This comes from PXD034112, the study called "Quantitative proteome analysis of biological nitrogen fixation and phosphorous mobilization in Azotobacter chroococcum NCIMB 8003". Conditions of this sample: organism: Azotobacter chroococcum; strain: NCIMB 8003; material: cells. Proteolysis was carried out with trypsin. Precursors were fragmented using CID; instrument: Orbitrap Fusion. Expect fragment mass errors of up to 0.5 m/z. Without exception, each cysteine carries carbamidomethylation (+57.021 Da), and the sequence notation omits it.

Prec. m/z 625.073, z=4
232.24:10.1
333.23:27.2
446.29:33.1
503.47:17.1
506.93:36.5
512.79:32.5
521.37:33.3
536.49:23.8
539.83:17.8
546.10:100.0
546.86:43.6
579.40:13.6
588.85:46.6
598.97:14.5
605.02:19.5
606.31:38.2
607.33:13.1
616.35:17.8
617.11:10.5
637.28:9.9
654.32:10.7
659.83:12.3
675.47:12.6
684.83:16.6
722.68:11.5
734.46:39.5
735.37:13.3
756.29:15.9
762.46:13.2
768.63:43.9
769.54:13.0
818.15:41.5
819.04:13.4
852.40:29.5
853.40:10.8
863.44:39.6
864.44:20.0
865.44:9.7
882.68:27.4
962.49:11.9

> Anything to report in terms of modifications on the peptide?
Negative.

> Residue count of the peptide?
Peptide length = 21 residues.

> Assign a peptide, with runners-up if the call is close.
NRLHPGQKPEQSYVEQCLTGR, confident, 99%

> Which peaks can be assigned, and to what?
232.24 -> y2 | 333.23 -> y3 | 446.29 -> y4 | 512.79 -> b13^3 | 521.37 -> b4 | 579.40 -> b10^2 | 588.85 -> b15^3 | 606.31 -> y5 | 607.33 -> y5 13C | 659.83 -> y17^3 | 675.47 -> b6 | 684.83 -> b17^3 | 722.68 -> b18^3 | 734.46 -> y6 | 756.29 -> b19^3 | 768.63 -> b13^2 | 818.15 -> b14^2 | 863.44 -> y7 | 864.44 -> y7 13C | 882.68 -> b15^2 | 962.49 -> y8

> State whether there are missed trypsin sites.
1; cleavage was missed after R2.

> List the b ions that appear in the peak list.
b4, b6, b10, b13, b14, b15, b17, b18 and b19.